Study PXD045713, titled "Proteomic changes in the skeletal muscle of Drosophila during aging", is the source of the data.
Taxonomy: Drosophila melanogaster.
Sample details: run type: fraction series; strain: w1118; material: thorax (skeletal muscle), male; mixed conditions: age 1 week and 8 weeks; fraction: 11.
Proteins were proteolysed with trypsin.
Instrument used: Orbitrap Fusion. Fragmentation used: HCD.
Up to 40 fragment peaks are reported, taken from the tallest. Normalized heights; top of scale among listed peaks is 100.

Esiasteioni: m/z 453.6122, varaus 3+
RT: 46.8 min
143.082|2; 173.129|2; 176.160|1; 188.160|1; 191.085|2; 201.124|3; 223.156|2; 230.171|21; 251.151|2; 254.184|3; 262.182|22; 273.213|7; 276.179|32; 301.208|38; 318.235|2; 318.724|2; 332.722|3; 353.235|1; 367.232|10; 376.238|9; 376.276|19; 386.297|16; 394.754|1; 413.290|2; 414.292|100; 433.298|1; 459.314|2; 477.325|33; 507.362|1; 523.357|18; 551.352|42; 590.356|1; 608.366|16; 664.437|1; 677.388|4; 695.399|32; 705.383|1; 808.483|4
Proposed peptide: (tmt)-ALHLSMTK(tmt)
Est. probability: 0.99
Other contenders: none found
Mods: a TMT 6/10/11-plex tag on the N-terminus and a TMT 6/10/11-plex tag on K8
Elemental formula: C55[13C]8H109N13[15N]2O15S
Calculated mass: 1357.8157 Da
Error: -0.7 ppm
Share of listed intensity explained: 91%
Backbone bonds with an ion: 7 of 7
Observed mass: 1357.815 Da
Stretches of unproven order: none
Marked peaks:
173.13,internal LS-CO
201.12,internal LS
223.16,internal LH-CO
230.17,whole tag
251.15,internal LH
273.21,a(1)
276.18,b(3)^2
301.21,b(1)
332.72,b(4)^2
367.23,b(5)-H2O^2
376.24,b(5)^2
376.28,y(1)
386.30,a(2)
414.29,b(2)
459.31,y(2)-H2O
477.33,y(2)
523.36,a(3)
551.35,b(3)
590.36,y(3)-H2O
608.37,y(3)
664.44,b(4)
677.39,y(4)-H2O
695.40,y(4)
808.48,y(5)